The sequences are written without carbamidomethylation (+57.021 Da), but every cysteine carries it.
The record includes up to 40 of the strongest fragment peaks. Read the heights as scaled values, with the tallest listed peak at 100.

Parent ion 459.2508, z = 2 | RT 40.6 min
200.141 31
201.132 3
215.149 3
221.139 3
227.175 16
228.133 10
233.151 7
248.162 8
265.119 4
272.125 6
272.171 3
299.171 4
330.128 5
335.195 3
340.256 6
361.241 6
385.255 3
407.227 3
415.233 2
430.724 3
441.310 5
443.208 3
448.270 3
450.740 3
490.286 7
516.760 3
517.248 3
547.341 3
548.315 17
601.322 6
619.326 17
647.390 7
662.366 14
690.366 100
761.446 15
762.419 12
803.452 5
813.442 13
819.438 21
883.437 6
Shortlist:
* NLAEELTK, 0.99
Molecular formula: C39H68N10O15 | Calculated monoisotopic mass: 916.4866 Da | Share of listed intensity explained: 52% | Bonds covered: 6 of 7 | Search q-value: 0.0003
Fragment assignments: {"200.141": "a2", "228.133": "b2", "248.162": "y2", "299.171": "b3", "330.128": "int AEE", "361.241": "y3", "450.740": "prec-NH3++", "490.286": "y4", "601.322": "y5-H2O", "619.326": "y5", "690.366": "y6", "803.452": "y7"}

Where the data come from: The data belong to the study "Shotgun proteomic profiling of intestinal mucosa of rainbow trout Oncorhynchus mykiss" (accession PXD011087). The sample was taken from Oncorhynchus mykiss. Sample details: material: posterior intestinal mucosa; treatment: Yersinia ruckeri biotype 2 (A7959-11) bath exposure; time: 3 days post exposure; extract: FASP tryptic digest. Digestion: trypsin. MS instrument: TripleTOF 5600.